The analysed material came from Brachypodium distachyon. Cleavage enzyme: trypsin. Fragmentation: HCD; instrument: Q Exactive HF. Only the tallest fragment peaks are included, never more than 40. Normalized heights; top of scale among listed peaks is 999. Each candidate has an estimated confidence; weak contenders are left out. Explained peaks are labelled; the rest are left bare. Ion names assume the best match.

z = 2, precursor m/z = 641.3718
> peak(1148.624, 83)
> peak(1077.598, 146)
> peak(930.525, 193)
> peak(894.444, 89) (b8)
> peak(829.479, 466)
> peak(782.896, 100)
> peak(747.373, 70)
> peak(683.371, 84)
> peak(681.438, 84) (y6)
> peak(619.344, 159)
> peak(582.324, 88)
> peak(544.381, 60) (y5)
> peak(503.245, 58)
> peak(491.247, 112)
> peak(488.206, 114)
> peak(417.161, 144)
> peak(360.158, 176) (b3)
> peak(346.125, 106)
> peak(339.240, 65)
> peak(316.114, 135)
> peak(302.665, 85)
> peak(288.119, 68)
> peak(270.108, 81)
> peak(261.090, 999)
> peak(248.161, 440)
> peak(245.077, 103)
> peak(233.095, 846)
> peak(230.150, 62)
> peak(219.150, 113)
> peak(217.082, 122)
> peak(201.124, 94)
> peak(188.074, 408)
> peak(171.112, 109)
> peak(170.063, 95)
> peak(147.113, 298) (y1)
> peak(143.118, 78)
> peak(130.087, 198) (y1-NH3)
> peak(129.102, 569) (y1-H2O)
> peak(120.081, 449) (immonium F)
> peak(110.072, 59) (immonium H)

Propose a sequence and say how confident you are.
(-17.03)-QTFQLHGVLKK
Confidence: 0.99
Likely interfering peptide: MEVATDEAFTPIKQDTK (3+), giving y2 248.161, b2 261.090, y4 491.247, y5 619.344, y7 829.479, y8 930.525, y9 1077.598, y10 1148.624